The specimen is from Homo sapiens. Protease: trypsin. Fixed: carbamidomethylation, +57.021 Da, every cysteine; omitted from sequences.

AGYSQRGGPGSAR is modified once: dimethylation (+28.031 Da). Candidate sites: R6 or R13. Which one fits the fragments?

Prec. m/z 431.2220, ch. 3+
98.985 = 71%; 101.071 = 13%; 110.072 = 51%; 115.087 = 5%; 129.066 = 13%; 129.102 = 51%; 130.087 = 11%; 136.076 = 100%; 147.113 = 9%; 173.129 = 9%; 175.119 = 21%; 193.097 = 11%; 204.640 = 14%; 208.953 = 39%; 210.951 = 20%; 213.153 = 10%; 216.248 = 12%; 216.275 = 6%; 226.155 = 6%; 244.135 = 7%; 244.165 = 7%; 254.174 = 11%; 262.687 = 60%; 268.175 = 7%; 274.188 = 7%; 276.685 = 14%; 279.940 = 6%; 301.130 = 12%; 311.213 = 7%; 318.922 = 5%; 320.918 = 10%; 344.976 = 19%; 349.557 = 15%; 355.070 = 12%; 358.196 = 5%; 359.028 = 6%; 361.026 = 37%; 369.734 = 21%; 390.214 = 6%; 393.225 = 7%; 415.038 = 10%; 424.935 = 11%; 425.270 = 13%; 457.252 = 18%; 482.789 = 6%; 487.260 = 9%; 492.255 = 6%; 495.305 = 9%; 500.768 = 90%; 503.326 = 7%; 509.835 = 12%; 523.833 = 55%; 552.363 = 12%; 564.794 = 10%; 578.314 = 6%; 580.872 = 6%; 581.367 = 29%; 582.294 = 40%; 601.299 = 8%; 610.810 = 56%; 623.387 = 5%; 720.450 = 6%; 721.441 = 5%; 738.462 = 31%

The modification is located at R6, i.e. AGYSQR(+28.03)GGPGSAR. The modification must be on R6, not on R13, to fit y1 at 175.119, y5 at 487.260 and y7 at 601.299.

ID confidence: probable, 90%
Assigned peaks: 175.119 [y1], 487.260 [y5], 244.135 [y5^2+], 601.299 [y7], 393.225 [y8^2+], 457.252 [y9^2+], 500.768 [y10^2+], 582.294 [y11^2+], 610.810 [y12^2+], 129.066 [b2], 492.255 [y10-NH3^2+], 101.071 [a2], 136.076 [immonium Y]